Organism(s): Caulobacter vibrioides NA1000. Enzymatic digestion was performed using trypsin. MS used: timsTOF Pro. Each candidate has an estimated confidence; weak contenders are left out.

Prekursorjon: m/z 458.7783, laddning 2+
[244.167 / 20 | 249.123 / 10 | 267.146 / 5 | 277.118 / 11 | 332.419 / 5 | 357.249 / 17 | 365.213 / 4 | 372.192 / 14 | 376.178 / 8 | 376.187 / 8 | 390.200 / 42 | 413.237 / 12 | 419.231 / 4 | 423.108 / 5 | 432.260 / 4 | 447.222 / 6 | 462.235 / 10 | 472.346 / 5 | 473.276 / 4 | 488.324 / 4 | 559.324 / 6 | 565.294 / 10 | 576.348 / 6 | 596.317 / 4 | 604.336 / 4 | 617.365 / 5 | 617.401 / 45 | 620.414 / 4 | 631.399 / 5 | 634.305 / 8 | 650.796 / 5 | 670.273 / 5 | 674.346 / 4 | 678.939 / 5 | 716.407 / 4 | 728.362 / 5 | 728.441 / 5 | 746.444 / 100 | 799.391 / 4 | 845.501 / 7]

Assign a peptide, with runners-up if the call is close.
  AVEFLIPK - near certain

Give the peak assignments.
244.17 = y2 | 357.25 = y3 | 617.40 = y5 | 746.44 = y6 | 447.22 = b4 | 365.21 = y6-NH3++ | 419.23 = a4 | 249.12 = int EF-CO | 277.12 = int EF | 372.19 = int EFL-H2O | 376.19 = int VEF | 390.20 = int EFL

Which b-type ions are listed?
b4.